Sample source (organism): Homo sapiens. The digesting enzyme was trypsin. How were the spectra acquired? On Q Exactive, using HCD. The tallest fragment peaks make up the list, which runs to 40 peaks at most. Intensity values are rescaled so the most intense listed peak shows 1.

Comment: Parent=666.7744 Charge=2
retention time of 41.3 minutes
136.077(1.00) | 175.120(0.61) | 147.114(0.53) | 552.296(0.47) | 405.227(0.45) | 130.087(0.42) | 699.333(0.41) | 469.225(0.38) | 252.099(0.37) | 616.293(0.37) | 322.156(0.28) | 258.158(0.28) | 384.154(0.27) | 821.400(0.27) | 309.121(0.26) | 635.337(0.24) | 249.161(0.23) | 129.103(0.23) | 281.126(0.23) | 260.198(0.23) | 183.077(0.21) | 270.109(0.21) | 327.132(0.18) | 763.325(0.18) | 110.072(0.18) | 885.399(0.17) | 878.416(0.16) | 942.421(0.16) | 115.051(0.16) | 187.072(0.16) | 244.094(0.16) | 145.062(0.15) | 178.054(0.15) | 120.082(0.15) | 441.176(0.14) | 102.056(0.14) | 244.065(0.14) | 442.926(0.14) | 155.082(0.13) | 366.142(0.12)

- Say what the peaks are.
  imm(E) = 102.056, imm(F) = 120.082, a2 = 155.082, y1 = 175.120, b2 = 183.077, int. GGE = 244.094, b3-H2O = 252.099, y2-CH4SO = 258.158, b3 = 270.109, b4-H2O = 309.121, y2 = 322.156, b4 = 327.132, b5-H2O = 366.142, b5 = 384.154, y3-CH4SO = 405.227, b6 = 441.176, y3 = 469.225, y4-CH4SO = 552.296, y4 = 616.293, y5-CH4SO = 699.333, y5 = 763.325, y7-CH4SO = 885.399, y8-CH4SO = 942.421

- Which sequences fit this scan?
  (pyro)-QASGGGEM(ox)FFM(ox)R
Confidence in the match: high, 99%

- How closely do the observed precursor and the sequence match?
  The m/z should be 666.7710 in theory, so the error is +5.1 ppm.

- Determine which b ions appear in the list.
  b2, b3, b4, b5 and b6.